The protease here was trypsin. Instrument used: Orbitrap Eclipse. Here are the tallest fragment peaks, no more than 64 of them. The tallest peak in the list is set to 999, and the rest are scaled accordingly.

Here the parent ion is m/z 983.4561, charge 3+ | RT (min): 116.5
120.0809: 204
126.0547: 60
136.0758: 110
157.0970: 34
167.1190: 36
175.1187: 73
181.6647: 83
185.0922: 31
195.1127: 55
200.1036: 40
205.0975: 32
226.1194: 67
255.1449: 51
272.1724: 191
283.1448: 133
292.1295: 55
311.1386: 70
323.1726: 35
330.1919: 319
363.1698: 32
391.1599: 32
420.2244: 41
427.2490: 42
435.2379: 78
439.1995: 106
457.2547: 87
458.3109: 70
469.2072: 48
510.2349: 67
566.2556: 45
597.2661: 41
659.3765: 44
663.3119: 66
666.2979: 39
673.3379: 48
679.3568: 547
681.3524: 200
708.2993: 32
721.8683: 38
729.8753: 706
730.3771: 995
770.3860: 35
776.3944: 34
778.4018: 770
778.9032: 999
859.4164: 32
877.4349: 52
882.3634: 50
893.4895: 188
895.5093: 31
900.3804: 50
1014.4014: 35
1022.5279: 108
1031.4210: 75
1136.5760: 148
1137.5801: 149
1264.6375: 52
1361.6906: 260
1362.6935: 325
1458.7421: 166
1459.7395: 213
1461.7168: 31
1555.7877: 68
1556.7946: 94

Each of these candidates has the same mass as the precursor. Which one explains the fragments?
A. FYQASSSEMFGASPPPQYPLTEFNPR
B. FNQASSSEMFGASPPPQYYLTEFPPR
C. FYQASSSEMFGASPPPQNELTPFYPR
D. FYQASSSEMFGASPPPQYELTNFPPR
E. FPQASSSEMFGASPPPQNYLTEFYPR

C, namely FYQASSSEMFGASPPPQNELTPFYPR. Matching b and y ions: 16 for A, 4 for B, 20 for C, 16 for D and 3 for E.

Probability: 99%
Peak assignments:
120.0809  imm(F)
136.0758  imm(Y)
157.0970  internal SP-CO
167.1190  internal PP-CO
175.1187  y1
185.0922  internal SP
195.1127  internal PP
200.1036  internal QA
205.0975  internal FG
226.1194  internal PQ
255.1449  y2-NH3
272.1724  y2
283.1448  a2
292.1295  internal YQ
311.1386  b2
323.1726  internal PPQ
363.1698  internal YQA
420.2244  internal PPPQ
435.2379  y3
439.1995  b3
469.2072  internal PQNE
510.2349  b4
566.2556  internal PPQNE
597.2661  b5
663.3119  internal PPPQNE
666.2979  b6-H2O
679.3568  y5
681.3524  y11++
729.8753  y12++
730.3771  y12++ isotope
778.4018  y13++
778.9032  y13++ isotope
877.4349  y16-NH3++
882.3634  b8-H2O
893.4895  y7
900.3804  b8
1014.4014  b9-NH3
1022.5279  y8
1031.4210  b9
1136.5760  y9
1137.5801  y9 isotope
1264.6375  y10
1361.6906  y11
1362.6935  y11 isotope
1458.7421  y12
1459.7395  y12 isotope
1555.7877  y13
1556.7946  y13 isotope